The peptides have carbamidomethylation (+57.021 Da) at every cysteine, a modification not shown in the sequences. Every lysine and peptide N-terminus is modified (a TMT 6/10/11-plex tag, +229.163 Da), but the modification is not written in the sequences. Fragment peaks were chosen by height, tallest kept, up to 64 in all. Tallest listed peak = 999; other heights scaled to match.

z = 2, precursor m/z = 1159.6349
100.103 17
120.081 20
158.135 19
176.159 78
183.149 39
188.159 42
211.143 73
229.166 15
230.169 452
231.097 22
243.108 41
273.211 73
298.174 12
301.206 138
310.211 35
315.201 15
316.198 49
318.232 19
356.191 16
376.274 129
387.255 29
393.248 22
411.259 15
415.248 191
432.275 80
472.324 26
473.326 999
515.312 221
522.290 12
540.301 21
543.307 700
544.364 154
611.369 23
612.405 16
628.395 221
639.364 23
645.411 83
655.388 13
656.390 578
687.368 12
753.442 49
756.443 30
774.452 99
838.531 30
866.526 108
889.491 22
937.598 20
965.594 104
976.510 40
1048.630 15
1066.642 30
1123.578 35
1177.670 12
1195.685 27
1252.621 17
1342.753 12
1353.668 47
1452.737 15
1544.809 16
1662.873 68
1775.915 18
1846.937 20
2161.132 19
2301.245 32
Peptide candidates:
1. ANQLPLVTEFSDETAPK (99%)
Chemical formula: C98[13C]8H170N22[15N]2O33
Theoretical neutral mass: 2317.2571 Da
Error: -0.8 ppm
Explained intensity: 90%
Bond coverage: 15 of 16
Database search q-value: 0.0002
Source protein: Protein disulfide-isomerase (NEMVEDRAFT_v1g118540, A7SHH5)
Residues: 227-243
Neutral mass: 2317.255 Da
Order taken from the database: S11-D12
Peak annotations: imm(F) at 120.081; LP-CO internal at 183.149; LP internal at 211.143; tag ion at 230.169; TE internal at 231.097; NQ internal at 243.108; a1 at 273.211; b1 at 301.206; PLV internal at 310.211; NQL internal at 356.191; y1 at 376.274; a2 at 387.255; PLVT internal at 411.259; b2 at 415.248; y2 at 473.326; a3 at 515.312; PLVTE internal at 540.301; b3 at 543.307; y3 at 544.364; a4 at 628.395; b4-NH3 at 639.364; y4 at 645.411; b4 at 656.390; PLVTEF internal at 687.368; b5 at 753.442; y5-H2O at 756.443; y5 at 774.452; a6 at 838.531; b6 at 866.526; a7 at 937.598; b7 at 965.594; y7 at 976.510; b8-H2O at 1048.630; b8 at 1066.642; y8 at 1123.578; b9-H2O at 1177.670; b9 at 1195.685; y9 at 1252.621; b10 at 1342.753; y10 at 1353.668; y11 at 1452.737; b12 at 1544.809; y13 at 1662.873

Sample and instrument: The sample comes from Nematostella vectensis. Digestion protease: trypsin. Acquired on Q Exactive.